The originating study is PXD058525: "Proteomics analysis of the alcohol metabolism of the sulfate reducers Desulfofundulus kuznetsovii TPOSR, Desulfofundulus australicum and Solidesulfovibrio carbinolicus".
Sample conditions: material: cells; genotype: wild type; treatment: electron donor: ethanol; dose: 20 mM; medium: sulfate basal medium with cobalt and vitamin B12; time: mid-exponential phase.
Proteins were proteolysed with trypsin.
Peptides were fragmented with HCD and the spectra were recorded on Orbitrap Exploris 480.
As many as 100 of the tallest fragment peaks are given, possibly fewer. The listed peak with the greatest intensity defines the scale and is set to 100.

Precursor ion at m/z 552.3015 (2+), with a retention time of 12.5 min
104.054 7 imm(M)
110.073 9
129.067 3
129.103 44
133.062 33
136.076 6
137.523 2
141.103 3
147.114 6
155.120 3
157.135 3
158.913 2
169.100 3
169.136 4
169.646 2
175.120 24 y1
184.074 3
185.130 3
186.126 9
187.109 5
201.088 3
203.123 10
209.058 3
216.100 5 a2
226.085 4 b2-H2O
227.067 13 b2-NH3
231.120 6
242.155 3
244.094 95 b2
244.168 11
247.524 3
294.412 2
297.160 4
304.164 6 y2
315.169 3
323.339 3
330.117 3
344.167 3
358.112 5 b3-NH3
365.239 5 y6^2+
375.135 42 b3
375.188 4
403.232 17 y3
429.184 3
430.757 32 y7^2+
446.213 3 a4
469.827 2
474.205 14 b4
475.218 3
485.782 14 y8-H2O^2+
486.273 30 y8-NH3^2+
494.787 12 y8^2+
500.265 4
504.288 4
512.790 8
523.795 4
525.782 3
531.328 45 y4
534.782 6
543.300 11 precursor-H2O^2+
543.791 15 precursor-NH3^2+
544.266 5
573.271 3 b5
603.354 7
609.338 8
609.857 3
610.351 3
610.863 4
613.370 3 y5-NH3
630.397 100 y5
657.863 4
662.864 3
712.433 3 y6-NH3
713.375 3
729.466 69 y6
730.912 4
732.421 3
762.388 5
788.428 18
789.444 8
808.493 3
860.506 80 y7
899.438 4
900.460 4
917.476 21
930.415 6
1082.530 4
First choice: DQMVVKVER (confidence 0.99)
Calculated monoisotopic mass: 1102.5805 Da; Precursor error: +7.2 ppm; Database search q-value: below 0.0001; From protein: Phenylacetate-coenzyme A ligase (C3Y92_17860, A0A4P6HP09); Residues: 367-375; Neutral mass: 1102.588 Da; Stretches of unproven order: none